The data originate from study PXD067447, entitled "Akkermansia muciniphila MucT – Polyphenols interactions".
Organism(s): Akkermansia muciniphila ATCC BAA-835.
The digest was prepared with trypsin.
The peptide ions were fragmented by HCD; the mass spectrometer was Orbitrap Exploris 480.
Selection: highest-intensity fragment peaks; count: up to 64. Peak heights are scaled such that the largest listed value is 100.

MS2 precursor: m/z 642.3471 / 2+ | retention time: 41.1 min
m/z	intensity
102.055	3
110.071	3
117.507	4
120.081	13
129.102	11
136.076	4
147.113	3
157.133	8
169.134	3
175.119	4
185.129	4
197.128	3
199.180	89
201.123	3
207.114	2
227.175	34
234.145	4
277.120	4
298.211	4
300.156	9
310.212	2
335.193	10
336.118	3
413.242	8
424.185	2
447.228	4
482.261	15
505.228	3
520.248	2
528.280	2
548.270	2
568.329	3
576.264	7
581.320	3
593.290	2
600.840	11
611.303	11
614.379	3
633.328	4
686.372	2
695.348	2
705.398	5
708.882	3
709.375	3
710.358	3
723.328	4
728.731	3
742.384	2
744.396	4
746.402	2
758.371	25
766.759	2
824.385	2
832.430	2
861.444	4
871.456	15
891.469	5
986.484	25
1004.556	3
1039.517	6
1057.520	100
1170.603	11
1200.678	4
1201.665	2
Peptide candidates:
  IIADIFEFTSK: high, 99%
Modified residues: none
Molecular formula: C61H94N12O18
Intensity explained: 74%
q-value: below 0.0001
Species: Akkermansia muciniphila
Neutral mass: 1282.680 Da
Residues whose order the peaks leave open: none
Marked peaks:
147.113 y1+
234.145 y2+
335.193 y3+
482.261 y4+
611.303 y5+
758.371 y6+
871.456 y7+
986.484 y8+
1057.520 y9+
1170.603 y10+
227.175 b2+
298.211 b3+
413.242 b4+
129.102 y1-H2O+
593.290 y5-H2O+
1039.517 y9-H2O+
199.180 a2+
277.120 FE internal
300.156 IAD internal
424.185 FEF internal
505.228 DIFE internal
102.055 imm. E
120.081 imm. F
Probable co-eluting peptide: ALGDYLIVSFASEPVLWHHKQR, charge 4, m/z 642.35; its peaks: y1+ 175.119, b2+ 185.129, y4+ 568.329, b6+ 633.328, y6+ 891.469, y7+ 1004.556, y9+ 1200.678